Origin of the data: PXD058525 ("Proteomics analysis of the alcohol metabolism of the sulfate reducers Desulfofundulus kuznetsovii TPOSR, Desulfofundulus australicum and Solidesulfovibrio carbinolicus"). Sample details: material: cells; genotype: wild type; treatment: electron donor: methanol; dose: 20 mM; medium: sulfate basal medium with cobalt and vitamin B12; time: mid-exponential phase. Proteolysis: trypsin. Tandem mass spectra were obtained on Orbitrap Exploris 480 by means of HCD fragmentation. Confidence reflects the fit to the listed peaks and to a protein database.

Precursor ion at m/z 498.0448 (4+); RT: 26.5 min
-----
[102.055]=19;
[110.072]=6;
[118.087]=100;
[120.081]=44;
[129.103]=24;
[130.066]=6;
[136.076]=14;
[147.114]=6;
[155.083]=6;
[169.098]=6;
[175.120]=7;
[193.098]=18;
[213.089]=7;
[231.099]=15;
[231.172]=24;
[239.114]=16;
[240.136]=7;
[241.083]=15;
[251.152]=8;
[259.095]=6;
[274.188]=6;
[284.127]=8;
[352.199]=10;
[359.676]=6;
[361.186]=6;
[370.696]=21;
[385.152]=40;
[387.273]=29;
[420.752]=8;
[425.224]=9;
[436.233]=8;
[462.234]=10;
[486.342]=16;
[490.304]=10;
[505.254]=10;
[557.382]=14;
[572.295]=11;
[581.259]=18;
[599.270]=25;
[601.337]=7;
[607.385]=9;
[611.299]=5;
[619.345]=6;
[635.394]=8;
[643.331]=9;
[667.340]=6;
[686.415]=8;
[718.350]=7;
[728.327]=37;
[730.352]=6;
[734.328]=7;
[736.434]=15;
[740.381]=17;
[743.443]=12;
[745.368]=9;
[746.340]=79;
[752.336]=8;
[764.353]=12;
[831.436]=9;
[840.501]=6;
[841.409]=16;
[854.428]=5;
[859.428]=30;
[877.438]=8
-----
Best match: THIALVKGDITPGEAVLVR [0.99]
Modifications: none
Calculated mass: 1988.1419 Da
Error: +4.1 ppm
Explained intensity: 17%
Bonds covered: 11 of 18
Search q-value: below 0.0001
Source protein: Riboflavin biosynthesis protein RibBA (ribBA, A0A4P6HU99)
Observed mass: 1988.150 Da
Order taken from the database: T1-H2, A4-V6, K7-T11
Peaks accounted for: y3 = 387.273, imm E = 102.055, y4 = 486.342, b2 = 239.114, y5 = 557.382, y7 = 743.443, b3 = 352.199, y8^2 = 420.752, y6 = 686.415, b6 = 635.394, y1 = 175.120, y2 = 274.188, imm H = 110.072, y8 = 840.501
Probably mixed in: HLAGGSDGGPAFFMK [z=3] - y1 = 147.114, b2 = 251.152, y3 = 425.224, b5 = 436.233, y4 = 572.295, y5 = 643.331, y6 = 740.381, b9 = 752.336, y8 = 854.428